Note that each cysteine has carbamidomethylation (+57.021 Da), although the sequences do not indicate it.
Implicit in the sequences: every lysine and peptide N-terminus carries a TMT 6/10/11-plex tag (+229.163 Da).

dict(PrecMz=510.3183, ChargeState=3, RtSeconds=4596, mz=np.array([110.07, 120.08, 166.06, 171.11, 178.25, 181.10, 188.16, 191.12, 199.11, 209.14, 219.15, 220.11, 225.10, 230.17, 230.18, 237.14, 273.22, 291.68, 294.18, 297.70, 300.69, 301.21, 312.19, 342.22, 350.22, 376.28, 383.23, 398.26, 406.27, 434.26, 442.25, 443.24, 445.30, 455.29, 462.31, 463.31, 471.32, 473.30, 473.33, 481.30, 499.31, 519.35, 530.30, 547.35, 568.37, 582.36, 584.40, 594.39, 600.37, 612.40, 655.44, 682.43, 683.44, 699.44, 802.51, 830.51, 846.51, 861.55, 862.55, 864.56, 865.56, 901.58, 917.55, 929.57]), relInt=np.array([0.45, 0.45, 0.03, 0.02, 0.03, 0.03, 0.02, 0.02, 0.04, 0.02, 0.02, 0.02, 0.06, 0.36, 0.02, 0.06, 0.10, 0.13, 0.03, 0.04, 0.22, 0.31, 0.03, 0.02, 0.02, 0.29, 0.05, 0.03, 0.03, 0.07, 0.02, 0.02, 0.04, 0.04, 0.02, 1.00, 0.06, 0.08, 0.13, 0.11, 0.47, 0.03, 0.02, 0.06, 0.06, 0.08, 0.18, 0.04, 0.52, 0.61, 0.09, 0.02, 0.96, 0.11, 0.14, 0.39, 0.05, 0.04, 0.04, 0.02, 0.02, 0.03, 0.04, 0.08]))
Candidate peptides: {"APTIAFVHSK": 0.99}
Mods: only the fixed ones; Monoisotopic mass: 1527.9179 Da; Explained intensity: 89%; Backbone bonds with an ion: 9 of 9; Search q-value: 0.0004; From protein: Prokaryotic membrane lipoprotein lipid attachment site profile (Dhaf_0273, B8G0S2); Position in protein: 85-94; Protein's organism: Desulfitobacterium hafniense; Neutral mass: 1527.933 Da; Order not fixed by the main ion series: none
Fragment assignments: immonium H 110.07 | immonium F 120.08 | int(PT-CO) 171.11 | int(PT-H2O) 181.10 | int(PT) 199.11 | int(VH-CO) 209.14 | int(HS) 225.10 | tag ion 230.17 | int(VH) 237.14 | a1+ 273.22 | y3-H2O++ 291.68 | int(PTI-H2O) 294.18 | y3++ 300.69 | b1+ 301.21 | int(PTI) 312.19 | y4++ 350.22 | y1+ 376.28 | int(PTIA) 383.23 | b2+ 398.26 | y2-H2O+ 445.30 | y2+ 463.31 | a3+ 471.32 | b3-H2O+ 481.30 | b3+ 499.31 | int(PTIAF) 530.30 | y3-H2O+ 582.36 | a4+ 584.40 | b4-H2O+ 594.39 | y3+ 600.37 | b4+ 612.40 | a5+ 655.44 | b5+ 683.44 | y4+ 699.44 | a6+ 802.51 | b6+ 830.51 | y5+ 846.51 | a7+ 901.58 | y6+ 917.55 | b7+ 929.57

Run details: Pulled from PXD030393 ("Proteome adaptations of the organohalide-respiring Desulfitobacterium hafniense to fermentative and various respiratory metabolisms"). Sampled organism(s): Desulfitobacterium hafniense DCB-2. Sample details: strain: DCB-2; material: cells; extract: OFF-Gel peptide fraction; fraction: 12. Protein digestion was performed with trypsin. Data were collected with HCD fragmentation on Orbitrap Fusion Lumos.